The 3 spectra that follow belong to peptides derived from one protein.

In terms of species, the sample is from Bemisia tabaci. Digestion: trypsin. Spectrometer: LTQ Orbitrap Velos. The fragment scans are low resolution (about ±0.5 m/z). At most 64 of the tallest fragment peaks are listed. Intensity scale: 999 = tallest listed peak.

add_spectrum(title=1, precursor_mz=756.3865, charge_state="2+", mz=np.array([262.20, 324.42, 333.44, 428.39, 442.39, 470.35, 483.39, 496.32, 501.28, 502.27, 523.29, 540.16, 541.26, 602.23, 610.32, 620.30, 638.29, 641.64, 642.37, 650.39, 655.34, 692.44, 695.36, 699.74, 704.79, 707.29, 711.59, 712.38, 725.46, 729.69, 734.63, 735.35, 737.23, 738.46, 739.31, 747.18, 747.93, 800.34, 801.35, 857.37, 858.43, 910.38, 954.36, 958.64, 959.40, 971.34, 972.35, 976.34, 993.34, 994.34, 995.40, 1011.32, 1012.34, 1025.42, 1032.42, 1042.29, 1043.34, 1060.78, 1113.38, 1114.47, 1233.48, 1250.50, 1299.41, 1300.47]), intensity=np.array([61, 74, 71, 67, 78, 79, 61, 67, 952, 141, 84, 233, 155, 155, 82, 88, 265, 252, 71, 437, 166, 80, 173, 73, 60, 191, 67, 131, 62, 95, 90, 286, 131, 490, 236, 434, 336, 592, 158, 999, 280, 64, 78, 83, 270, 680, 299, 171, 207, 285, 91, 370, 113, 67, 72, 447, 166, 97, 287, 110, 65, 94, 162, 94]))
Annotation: 262.20 y2 +DK, 501.28 y5 +PAA, 602.23 y6 +T, 800.34 y8 +PT, 857.37 y9 +G, 971.34 y10 +N, 1042.29 y11 +A, 1113.38 y12 +A, 1299.41 y14 +GE, 650.39 y14^2+, 699.74 y15^2+ +V, 470.35 b5, 655.34 b7 +AN, 712.38 b8 +G, 910.38 b10 +PT, 1011.32 b11 +T, 1250.50 b14 +PAA, 954.36 y10-17, 1025.42 y11-17, 523.29 b6-18, 638.29 b7-17, 695.36 b8-17, 993.34 b11-18, 994.34 b11-17, 1233.48 b14-17, 747.18 precursor-18^2+, 502.27 y5 isotope, 801.35 y8 isotope, 858.43 y9 isotope, 972.35 y10 isotope, 995.40 b11-17 isotope, 1012.34 b11 isotope, 1043.34 y11 isotope, 1114.47 y12 isotope, 1300.47 y14 isotope
Hits: {"IVGEAANGPTTPAADK": "confident, 99%"}

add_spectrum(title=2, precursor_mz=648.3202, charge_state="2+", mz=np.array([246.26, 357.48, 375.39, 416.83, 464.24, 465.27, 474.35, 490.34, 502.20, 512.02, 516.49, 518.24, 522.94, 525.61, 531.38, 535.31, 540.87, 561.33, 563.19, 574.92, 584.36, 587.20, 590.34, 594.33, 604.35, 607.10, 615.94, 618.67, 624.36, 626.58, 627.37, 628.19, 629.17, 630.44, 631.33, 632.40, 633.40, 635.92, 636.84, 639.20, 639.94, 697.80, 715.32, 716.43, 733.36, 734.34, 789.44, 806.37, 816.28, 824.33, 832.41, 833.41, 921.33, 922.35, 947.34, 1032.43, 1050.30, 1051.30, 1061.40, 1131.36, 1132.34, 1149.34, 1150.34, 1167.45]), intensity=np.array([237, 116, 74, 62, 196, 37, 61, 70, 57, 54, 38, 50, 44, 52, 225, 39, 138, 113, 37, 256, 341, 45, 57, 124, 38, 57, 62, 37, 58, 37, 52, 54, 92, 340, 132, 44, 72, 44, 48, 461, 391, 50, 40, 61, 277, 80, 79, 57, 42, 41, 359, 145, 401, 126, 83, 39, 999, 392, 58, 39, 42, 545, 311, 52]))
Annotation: 246.26 y2 +VK, 490.34 y4 +DE, 733.36 y6 +SR, 832.41 y7 +V, 416.83 y7^2+, 947.34 y8 +D, 474.35 y8^2+, 1061.40 y9 +N, 531.38 y9^2+, 574.92 y10^2+ +S, 464.24 b4, 563.19 b5 +V, 806.37 b7 +SR, 921.33 b8 +D, 1050.30 b9 +E, 1149.34 b10 +V, 628.19 y5-18, 629.17 y5-17, 715.32 y6-18, 789.44 b7-17, 1032.43 b9-18, 1132.34 b10-17, 639.20 precursor-18^2+, 465.27 b4 isotope, 734.34 y6 isotope, 833.41 y7 isotope, 922.35 b8 isotope, 1051.30 b9 isotope, 1150.34 b10 isotope
Hits: {"FSNDVSRDEVK": "fairly confident, 90%"}

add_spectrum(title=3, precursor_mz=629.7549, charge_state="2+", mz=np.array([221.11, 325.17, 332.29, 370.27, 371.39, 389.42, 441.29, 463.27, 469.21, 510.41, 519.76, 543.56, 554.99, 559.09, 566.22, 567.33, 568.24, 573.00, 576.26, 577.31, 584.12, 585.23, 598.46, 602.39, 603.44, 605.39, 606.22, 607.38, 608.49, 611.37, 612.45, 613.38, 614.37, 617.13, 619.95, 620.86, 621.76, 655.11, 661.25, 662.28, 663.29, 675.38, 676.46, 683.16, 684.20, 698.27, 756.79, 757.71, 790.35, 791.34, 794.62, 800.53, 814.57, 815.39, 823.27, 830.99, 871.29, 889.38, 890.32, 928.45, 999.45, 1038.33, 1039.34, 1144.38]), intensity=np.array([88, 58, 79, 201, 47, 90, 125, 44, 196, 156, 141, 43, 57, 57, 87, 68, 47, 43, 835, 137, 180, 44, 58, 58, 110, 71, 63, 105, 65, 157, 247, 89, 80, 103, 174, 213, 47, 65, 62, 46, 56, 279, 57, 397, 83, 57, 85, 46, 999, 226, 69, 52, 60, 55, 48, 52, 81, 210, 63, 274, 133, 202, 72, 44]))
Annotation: 332.29 y4, 576.26 y6 +PF, 675.38 y7 +V, 790.35 y8 +D, 889.38 y9 +V, 1038.33 y10 +C[+45.9877], 519.76 y10^2+, 221.11 b2 +C[+45.9877]A, 469.21 b4 +C[+45.9877]V, 584.12 b5 +D, 683.16 b6 +V, 566.22 b5-18, 620.86 precursor-18^2+, 577.31 y6 isotope, 585.23 b5 isotope, 676.46 y7 isotope, 684.20 b6 isotope, 791.34 y8 isotope, 890.32 y9 isotope, 1039.34 y10 isotope
Hits: {"C[+45.9877]AC[+45.9877]VDVPFGGAK": "confident, 99%"}

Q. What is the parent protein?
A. glutamate dehydrogenase [NAD(P)(+)] (BEMITA_LOCUS4156, A0A9P0A644).

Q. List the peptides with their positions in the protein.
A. FSNDVSRDEVK (146-156), CACVDVPFGGAK (166-177), IVGEAANGPTTPAADK (395-410).

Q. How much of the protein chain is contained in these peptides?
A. 39 of 552 residues; coverage 7%.